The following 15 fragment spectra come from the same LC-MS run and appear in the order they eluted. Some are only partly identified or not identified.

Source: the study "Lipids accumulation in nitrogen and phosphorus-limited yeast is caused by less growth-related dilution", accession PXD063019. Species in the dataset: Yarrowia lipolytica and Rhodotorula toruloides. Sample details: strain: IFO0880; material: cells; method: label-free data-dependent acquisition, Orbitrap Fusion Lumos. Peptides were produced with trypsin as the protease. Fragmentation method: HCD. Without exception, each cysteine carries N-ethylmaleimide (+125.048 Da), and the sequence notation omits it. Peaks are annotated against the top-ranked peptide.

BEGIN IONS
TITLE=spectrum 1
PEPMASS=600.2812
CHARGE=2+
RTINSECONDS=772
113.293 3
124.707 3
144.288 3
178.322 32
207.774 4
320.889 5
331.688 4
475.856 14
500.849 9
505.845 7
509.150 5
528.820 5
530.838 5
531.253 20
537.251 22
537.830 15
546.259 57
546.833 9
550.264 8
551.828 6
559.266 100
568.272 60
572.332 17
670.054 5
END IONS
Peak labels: no assignments
Peptide matches: no confident match
Measured neutral mass: 1198.548 Da

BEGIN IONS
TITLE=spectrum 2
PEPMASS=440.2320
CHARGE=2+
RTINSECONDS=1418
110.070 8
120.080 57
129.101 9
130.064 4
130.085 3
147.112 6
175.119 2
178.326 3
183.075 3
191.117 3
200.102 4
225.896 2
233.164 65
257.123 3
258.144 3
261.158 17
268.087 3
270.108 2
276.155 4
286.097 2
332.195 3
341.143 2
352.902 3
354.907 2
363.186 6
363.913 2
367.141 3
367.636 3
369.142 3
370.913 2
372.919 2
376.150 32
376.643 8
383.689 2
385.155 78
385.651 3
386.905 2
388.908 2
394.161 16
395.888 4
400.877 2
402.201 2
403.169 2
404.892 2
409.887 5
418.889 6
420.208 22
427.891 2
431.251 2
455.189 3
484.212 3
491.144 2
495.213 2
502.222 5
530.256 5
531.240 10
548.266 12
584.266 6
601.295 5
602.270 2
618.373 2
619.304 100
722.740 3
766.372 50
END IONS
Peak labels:
147.112 → y1
276.155 → y2
363.186 → y3
420.208 → y4
548.266 → y5
619.304 → y6
766.372 → y7
383.689 → y7^2
261.158 → b2
332.195 → b3
129.101 → y1-18
130.085 → y1-17
258.144 → y2-18
402.201 → y4-18
530.256 → y5-18
531.240 → y5-17
601.295 → y6-18
602.270 → y6-17
233.164 → a2
200.102 → int(AQ)
257.123 → int(AQG)
120.080 → immonium F
Peptide matches:
- LFAQGSEK (confidence 0.99)
Precursor mass error: -0.4 ppm
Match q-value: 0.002
Measured neutral mass: 878.449 Da
Residues whose order the peaks leave open: none

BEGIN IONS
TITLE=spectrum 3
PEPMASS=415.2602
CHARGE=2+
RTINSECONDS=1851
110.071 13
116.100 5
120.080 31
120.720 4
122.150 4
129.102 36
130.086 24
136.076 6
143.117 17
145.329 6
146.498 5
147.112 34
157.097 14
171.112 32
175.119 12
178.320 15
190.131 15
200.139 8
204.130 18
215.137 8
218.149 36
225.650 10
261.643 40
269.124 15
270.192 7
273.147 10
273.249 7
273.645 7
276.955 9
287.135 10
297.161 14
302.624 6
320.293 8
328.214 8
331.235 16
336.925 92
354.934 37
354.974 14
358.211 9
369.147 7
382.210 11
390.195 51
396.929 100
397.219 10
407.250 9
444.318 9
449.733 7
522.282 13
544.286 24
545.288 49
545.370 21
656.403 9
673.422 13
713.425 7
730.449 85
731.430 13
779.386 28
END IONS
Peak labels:
147.112 → y1
218.149 → y2
331.235 → y3
444.318 → y4
545.370 → y5
673.422 → y6
730.449 → y7
157.097 → b2
130.086 → y1-17
200.139 → y2-18
656.403 → y6-17
328.214 → y6-18^2
713.425 → y7-17
129.102 → a2
269.124 → int(GQT-18)
287.135 → int(GQT)
Peptide matches:
- VGQTLIAK (confidence 0.99)
Precursor mass error: -1.3 ppm
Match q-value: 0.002
Measured neutral mass: 828.506 Da
Residues whose order the peaks leave open: none

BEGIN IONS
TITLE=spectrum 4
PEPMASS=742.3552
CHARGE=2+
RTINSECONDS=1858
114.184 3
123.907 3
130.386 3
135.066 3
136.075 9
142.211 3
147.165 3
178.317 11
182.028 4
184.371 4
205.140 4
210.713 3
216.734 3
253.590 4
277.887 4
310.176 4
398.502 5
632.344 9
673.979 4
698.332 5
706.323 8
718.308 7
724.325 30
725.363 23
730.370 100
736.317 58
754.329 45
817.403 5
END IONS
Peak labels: no assignments
Peptide matches: unidentified
Measured neutral mass: 1482.696 Da

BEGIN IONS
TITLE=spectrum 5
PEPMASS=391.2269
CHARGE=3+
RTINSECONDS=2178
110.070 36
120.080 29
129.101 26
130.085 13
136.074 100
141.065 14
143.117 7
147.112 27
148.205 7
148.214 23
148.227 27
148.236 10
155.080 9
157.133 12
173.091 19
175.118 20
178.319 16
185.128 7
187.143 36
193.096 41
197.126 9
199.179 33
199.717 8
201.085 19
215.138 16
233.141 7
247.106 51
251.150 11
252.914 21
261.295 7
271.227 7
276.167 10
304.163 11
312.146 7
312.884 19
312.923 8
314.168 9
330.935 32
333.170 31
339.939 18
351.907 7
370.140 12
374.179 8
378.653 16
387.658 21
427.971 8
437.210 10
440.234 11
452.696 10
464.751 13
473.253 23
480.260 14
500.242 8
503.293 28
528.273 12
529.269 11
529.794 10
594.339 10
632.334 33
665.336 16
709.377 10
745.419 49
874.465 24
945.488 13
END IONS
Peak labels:
147.112 → y1
503.293 → y4
632.334 → y5
745.419 → y6
874.465 → y7
945.488 → y8
473.253 → y8^2
529.794 → y9^2
129.101 → y1-18
130.085 → y1-17
199.179 → a2
314.168 → int(IAE)
Peptide matches:
- IIAELEAERK (confidence 0.99)
Precursor mass error: -1.7 ppm
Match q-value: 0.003
Measured neutral mass: 1170.659 Da
Residues whose order the peaks leave open: A7-R9

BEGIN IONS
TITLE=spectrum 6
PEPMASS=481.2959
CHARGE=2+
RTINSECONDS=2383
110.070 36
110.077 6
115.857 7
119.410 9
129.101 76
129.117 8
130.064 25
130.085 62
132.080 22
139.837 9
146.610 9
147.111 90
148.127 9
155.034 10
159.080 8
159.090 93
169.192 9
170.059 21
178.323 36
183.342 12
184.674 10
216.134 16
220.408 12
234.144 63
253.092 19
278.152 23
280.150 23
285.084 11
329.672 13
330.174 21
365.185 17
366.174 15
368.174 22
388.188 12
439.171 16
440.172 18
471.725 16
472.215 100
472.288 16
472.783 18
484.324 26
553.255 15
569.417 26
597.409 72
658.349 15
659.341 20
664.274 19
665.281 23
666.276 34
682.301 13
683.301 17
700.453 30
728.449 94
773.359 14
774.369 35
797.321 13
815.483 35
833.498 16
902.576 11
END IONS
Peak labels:
147.111 → y1
234.144 → y2
365.185 → y3
484.324 → b4
597.409 → b5
728.449 → b6
815.483 → b7
129.101 → y1-18
130.085 → y1-17
216.134 → y2-18
569.417 → a5
700.453 → a6
472.288 → precursor-18^2
472.783 → precursor-17^2
Peptide matches:
- RLITIMSK (confidence 0.55)
Measured neutral mass: 960.577 Da

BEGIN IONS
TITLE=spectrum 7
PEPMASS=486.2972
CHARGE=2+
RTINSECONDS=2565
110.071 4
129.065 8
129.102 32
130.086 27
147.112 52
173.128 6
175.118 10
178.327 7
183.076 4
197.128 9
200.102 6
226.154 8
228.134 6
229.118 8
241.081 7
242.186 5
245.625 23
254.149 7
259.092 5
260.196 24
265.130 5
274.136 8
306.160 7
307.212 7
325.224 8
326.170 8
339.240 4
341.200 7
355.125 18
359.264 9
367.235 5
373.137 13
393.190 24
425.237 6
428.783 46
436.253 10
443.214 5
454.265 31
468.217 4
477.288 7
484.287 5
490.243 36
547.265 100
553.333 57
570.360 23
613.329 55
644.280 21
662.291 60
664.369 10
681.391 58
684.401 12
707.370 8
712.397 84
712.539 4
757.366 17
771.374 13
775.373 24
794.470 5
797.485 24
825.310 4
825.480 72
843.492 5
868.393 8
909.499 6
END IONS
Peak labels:
147.112 → y1
260.196 → y2
359.264 → y3
428.783 → y7^2
484.287 → b4
613.329 → b5
712.397 → b6
825.480 → b7
129.102 → y1-18
130.086 → y1-17
242.186 → y2-18
684.401 → a6
797.485 → a7
477.288 → precursor-18^2
Peptide matches:
- DRLVEVLK (confidence 0.80)
Measured neutral mass: 970.580 Da
Probable co-eluting peptide: KPVEVQLDGPSMR (3+, m/z 485.93): y1 175.118, b2 226.154, y2 306.160, b3 325.224, y3 393.190, b4 454.265, y4 490.243, y5 547.265, b5 553.333, y6 662.291, b6 681.391, y7 775.373, b7 794.470, b8 909.499

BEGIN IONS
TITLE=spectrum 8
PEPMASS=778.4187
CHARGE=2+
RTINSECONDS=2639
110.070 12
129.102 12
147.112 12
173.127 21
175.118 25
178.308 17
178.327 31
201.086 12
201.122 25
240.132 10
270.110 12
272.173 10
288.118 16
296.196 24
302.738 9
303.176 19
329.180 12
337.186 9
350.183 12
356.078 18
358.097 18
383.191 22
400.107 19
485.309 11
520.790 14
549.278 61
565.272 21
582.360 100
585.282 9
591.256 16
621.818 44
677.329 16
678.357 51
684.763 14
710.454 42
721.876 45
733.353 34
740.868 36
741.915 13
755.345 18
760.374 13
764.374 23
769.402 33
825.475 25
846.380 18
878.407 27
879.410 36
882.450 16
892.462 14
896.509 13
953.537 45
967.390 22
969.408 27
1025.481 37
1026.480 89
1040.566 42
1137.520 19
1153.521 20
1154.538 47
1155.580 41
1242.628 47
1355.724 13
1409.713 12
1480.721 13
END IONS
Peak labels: no assignments
Peptide matches: no peptide assigned
Measured neutral mass: 1554.823 Da

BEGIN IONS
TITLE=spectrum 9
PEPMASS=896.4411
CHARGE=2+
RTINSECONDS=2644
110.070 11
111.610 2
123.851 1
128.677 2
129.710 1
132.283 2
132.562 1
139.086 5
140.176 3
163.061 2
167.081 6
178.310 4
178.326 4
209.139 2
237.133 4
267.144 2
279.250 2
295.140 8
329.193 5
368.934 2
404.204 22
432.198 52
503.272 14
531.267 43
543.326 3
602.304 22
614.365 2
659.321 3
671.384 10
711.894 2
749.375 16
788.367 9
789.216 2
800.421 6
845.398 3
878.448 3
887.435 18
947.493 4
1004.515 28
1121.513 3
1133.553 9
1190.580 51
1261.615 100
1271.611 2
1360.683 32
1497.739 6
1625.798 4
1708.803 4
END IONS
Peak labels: no assignments
Peptide matches: not identified
Measured neutral mass: 1790.868 Da

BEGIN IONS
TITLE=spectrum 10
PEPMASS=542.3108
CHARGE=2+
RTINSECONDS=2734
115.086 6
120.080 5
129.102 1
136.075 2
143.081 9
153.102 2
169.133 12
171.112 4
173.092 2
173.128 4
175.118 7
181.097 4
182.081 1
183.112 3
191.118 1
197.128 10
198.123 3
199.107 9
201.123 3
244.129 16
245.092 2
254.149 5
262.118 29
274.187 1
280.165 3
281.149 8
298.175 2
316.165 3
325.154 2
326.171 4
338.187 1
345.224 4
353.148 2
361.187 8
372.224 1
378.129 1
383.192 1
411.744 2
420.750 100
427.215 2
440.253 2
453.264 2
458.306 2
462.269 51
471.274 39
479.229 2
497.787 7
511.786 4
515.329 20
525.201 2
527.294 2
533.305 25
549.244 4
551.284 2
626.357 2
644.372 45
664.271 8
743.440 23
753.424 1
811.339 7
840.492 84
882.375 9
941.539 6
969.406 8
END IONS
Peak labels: no assignments
Peptide matches: no peptide assigned
Measured neutral mass: 1082.607 Da
Seems to contain ions of: LSAFDMQDR (2+, m/z 541.75): y1 175.118, b2 201.123, y4 549.244, y5 664.271, y6 811.339, y7 882.375, y8 969.406

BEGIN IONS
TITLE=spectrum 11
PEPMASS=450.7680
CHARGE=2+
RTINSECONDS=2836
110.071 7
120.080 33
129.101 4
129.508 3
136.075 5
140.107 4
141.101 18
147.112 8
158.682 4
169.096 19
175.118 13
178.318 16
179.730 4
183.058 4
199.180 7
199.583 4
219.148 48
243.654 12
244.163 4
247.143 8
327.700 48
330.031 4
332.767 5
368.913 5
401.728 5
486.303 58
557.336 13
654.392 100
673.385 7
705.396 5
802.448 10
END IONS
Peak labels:
175.118 → y1
486.303 → y4
243.654 → y4^2
557.336 → y5
654.392 → y6
327.700 → y6^2
247.143 → b2
219.148 → a2
141.101 → int(PA-28)
169.096 → int(PA)
120.080 → immonium F
Peptide matches:
- FVPAPTLR (confidence 0.80)
Measured neutral mass: 899.521 Da

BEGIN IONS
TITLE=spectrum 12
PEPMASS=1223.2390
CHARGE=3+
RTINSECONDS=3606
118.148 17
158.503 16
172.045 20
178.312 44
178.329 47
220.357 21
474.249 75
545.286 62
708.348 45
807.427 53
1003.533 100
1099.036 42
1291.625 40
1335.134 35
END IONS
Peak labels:
474.249 → y4
545.286 → y5
708.348 → y6
1003.533 → y9
1099.036 → y22^2
1291.625 → y27^2
1335.134 → y28^2
Peptide matches:
- SQAGQAAADAQSPSSGGPPSLEGEGGAGNQPVVYAPAMR (confidence 0.60)
Measured neutral mass: 3666.695 Da

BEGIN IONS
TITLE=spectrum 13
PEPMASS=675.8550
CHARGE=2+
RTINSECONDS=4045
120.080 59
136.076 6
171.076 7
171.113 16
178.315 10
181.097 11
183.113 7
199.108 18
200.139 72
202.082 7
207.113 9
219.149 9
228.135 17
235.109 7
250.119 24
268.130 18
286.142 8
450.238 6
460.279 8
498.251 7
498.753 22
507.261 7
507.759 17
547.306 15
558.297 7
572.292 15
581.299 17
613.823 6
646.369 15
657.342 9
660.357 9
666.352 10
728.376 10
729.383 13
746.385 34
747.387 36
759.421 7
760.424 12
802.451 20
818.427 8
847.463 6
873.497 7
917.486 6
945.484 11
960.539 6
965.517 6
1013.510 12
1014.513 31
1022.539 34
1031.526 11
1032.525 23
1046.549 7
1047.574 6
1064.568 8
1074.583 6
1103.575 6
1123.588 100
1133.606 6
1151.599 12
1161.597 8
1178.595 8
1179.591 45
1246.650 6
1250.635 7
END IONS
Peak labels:
460.279 → y4
802.451 → y7
965.517 → y8
1022.539 → y9
1123.588 → y10
228.135 → b2
200.139 → a2
136.076 → immonium Y
Peptide matches:
- NITGYGVWALEK (confidence 0.85)
Precursor mass error: -1.9 ppm
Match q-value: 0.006
Measured neutral mass: 1349.695 Da
Residues whose order the peaks leave open: N1-I2, G6-W8, A9-K12

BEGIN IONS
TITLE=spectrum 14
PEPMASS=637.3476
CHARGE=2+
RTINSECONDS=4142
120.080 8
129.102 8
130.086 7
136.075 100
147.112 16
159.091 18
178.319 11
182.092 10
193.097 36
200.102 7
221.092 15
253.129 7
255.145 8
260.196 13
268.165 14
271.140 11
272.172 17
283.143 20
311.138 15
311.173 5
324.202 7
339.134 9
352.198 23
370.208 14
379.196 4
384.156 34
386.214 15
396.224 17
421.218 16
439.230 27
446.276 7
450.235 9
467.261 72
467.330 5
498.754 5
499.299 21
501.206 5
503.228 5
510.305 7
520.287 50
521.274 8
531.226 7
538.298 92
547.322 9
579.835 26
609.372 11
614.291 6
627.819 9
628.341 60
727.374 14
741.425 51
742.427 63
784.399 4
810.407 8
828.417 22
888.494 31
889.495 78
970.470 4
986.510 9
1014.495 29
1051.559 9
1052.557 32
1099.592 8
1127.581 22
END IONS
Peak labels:
147.112 → y1
260.196 → y2
446.276 → y3
547.322 → y4
579.835 → y9^2
501.206 → b4
614.291 → b5
727.374 → b6
828.417 → b7
1014.495 → b8
1127.581 → b9
129.102 → y1-18
130.086 → y1-17
810.407 → b7-18
498.754 → b8-18^2
986.510 → a8
1099.592 → a9
628.341 → precursor-18^2
159.091 → immonium W
Peptide matches:
- DRNDLITWLK (confidence 0.98)
Precursor mass error: -1.6 ppm
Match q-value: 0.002
Measured neutral mass: 1272.681 Da
Residues whose order the peaks leave open: R2-D4
Probable co-eluting peptide: GYYFIEINPR (2+, m/z 636.32): b2 221.092, y2 272.172, b3 384.156, y3 386.214, y4 499.299, b4 531.226, y6 741.425, y7 888.494, y8 1051.559

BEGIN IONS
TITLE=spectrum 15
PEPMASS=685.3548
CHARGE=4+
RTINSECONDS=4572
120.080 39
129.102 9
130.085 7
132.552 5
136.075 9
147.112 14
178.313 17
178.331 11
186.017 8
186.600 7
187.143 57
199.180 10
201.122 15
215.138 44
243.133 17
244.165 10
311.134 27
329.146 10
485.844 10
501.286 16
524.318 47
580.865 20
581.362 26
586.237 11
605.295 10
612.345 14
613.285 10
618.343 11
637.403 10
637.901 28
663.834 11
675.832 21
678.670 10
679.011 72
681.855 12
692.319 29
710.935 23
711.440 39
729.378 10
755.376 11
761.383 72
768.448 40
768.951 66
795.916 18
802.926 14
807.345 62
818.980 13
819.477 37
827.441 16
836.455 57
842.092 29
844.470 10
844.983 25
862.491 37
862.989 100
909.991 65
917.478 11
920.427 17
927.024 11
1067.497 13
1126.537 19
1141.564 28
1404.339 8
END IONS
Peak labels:
147.112 → y1
692.319 → y6
807.345 → y7
920.427 → y8
1067.497 → y9
1141.564 → y20^2
761.383 → y20^3
842.092 → y22^3
215.138 → b2
836.455 → b15^2
909.991 → b16^2
129.102 → y1-18
130.085 → y1-17
187.143 → a2
120.080 → immonium F
Peptide matches:
- TLLEPEEAHRPLLTAFLDSTENNK (confidence 0.90)
Precursor mass error: -0.8 ppm
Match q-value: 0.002
Measured neutral mass: 2737.390 Da
Residues whose order the peaks leave open: T1-L2, L3-E4, P5-A15, S19-N23